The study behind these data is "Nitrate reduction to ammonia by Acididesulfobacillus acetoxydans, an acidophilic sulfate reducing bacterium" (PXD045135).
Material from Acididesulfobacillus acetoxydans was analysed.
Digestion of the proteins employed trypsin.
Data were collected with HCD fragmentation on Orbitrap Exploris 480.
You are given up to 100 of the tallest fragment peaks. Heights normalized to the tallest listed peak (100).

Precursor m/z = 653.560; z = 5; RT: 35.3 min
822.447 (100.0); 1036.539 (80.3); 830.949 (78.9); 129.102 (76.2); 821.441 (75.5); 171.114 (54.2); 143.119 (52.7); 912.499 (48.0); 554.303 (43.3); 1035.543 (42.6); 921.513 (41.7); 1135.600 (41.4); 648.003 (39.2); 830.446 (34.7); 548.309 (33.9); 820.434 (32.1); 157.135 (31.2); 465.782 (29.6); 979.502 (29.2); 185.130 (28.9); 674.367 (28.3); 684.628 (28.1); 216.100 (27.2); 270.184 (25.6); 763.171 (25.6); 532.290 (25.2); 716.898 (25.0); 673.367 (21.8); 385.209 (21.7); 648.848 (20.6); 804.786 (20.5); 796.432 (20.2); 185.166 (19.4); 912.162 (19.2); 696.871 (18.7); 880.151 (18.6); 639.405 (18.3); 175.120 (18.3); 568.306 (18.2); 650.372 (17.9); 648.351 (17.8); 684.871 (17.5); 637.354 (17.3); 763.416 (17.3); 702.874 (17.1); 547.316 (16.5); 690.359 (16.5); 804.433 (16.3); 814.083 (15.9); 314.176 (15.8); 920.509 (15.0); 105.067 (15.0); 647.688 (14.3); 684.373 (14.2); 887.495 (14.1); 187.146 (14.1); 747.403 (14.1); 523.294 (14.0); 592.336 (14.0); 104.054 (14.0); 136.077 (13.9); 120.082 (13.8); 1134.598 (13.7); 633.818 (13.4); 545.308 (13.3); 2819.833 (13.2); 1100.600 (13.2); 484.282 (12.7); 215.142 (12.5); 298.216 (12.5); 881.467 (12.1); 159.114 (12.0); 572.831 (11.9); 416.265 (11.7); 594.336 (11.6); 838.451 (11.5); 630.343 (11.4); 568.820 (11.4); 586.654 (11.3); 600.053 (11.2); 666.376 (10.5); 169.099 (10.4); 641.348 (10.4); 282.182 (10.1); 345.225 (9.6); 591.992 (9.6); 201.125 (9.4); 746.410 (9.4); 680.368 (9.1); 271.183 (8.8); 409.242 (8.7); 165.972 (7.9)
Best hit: SQSVKPPELVIKPVQNDMEVDIPEFLRR, probability 90%
Monoisotopic mass: 3262.7384 Da | Matched intensity: 15% | Cleavages seen: 11 of 27 | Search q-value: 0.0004 | Protein: Cell division protein FtsZ (ftsZ, A0A8S0WHS3) | Location: 320-347 | Observed mass: 3262.764 Da
Fragment assignments: 912.50 [y23 3+ isotope]; 921.51 [b17-H2O 2+]; 465.78 [y7 2+]; 979.50 [y16 2+]; 216.10 [b2]; 912.16 [y23 3+]; 175.12 [y1]; 637.35 [y10 2+]; 702.87 [y11 2+]; 314.18 [b6 2+]; 523.29 [y8 2+]; 104.05 [immonium M]; 120.08 [immonium F]; 572.83 [y9 2+]; 409.24 [y6 2+]
Probably mixed in: GIVDVFQEAGLR, 2+, precursor 652.36. Ions: 171.11 [b2]; 270.18 [b3]; 345.23 [y3]; 385.21 [b4]; 416.27 [y4]; 484.28 [b5]; 545.31 [y5]; 673.37 [y6]; 820.43 [y7]